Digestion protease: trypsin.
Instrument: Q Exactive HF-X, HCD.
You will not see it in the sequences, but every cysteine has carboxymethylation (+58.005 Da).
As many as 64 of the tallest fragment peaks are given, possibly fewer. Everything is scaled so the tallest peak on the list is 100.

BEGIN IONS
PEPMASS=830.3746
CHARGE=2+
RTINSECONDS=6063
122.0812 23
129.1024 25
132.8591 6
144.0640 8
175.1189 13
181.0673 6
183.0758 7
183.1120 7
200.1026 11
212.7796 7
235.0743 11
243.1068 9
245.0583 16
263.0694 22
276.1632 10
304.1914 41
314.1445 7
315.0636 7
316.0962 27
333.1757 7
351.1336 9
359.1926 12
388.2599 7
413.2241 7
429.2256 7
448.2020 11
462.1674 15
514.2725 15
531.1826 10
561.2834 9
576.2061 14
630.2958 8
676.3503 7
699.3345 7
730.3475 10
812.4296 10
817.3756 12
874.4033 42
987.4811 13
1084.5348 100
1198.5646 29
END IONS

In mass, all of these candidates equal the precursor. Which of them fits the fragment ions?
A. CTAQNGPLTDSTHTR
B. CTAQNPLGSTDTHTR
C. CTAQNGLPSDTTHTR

B, which is CTAQNPLGSTDTHTR.

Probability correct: 99%
Matched peaks: 175.1189 y1+ +R, 276.1632 y2+ +T, 413.2241 y3+ +H, 514.2725 y4+ +T, 730.3475 y6+ +TD, 817.3756 y7+ +S, 874.4033 y8+ +G, 987.4811 y9+ +L, 1084.5348 y10+ +P, 1198.5646 y11+ +N, 699.3345 y13++ +AQ, 263.0694 b2+ +CT, 462.1674 b4+ +AQ, 576.2061 b5+ +N, 245.0583 b2-H2O+, 316.0962 b3-H2O+, 235.0743 a2+, 200.1026 internal AQ, 243.1068 internal QN, 314.1445 internal AQN, 359.1926 internal LGST